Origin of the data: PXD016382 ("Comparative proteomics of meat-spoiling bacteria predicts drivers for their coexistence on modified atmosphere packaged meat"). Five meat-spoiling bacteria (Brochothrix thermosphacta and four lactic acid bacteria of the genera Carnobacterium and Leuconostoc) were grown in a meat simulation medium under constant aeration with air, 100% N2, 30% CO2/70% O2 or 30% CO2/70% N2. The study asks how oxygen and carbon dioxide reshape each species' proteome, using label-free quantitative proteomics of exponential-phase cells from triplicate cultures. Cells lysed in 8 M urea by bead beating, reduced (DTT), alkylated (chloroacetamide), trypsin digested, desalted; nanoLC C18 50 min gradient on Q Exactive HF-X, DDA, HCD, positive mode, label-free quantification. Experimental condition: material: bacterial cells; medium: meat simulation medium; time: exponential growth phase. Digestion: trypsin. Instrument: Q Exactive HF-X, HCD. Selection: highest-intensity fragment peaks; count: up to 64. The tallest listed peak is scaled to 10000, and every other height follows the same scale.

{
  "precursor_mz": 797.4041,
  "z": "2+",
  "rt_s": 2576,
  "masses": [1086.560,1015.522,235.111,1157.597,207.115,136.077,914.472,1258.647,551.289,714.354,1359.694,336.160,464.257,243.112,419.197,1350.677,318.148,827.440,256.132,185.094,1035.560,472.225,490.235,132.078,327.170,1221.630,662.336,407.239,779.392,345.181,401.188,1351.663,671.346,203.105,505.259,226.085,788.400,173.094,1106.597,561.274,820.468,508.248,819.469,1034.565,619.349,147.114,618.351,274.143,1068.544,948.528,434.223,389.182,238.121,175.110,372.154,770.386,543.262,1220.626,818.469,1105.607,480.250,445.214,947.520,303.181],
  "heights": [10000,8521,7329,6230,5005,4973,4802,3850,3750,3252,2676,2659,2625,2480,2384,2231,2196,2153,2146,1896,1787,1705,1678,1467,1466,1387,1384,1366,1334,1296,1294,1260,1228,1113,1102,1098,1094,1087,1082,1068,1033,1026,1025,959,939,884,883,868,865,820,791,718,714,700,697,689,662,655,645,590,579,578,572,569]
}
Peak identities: 147.114 y1 +K, 464.257 y4 +GPY, 551.289 y5 +S, 714.354 y6 +Y, 827.440 y7 +L, 914.472 y8 +S, 1015.522 y9 +T, 1086.560 y10 +A, 1157.597 y11 +A, 1258.647 y12 +T, 1359.694 y13 +T, 235.111 b2 +YA, 336.160 b3 +T, 508.248 b5 +TA, 1068.544 y10-H2O, 671.346 y13-H2O²⁺, 318.148 b3-H2O, 419.197 b4-H2O, 490.235 b5-H2O, 561.274 b6-H2O, 207.115 a2, 480.250 a5, 788.400 precursor-H2O²⁺, 173.094 internal-AT, 175.110 internal-TT-CO, 185.094 internal-TT-H2O, 203.105 internal-TT, 256.132 internal-ATT-H2O, 274.143 internal-ATT, 345.181 internal-ATTA, 136.077 imm. Y
Proposed sequence: YATTAATSLYSGPYK (99%)
Molecular formula: C73H108N16O24
Calculated mass: 1592.7722 Da
Mass error: +13.4 ppm
Explained intensity: 71%
Measured neutral mass: 1592.794 Da
Stretches of unproven order: Y1-A2, G12-Y14
Probable second peptide in the scan: NQEDASQSILAMQR, 2+, precursor 795.89. Ions: 243.112 b2, 303.181 y2, 372.154 b3, 434.223 y3, 505.259 y4, 618.351 y5, 818.469 y7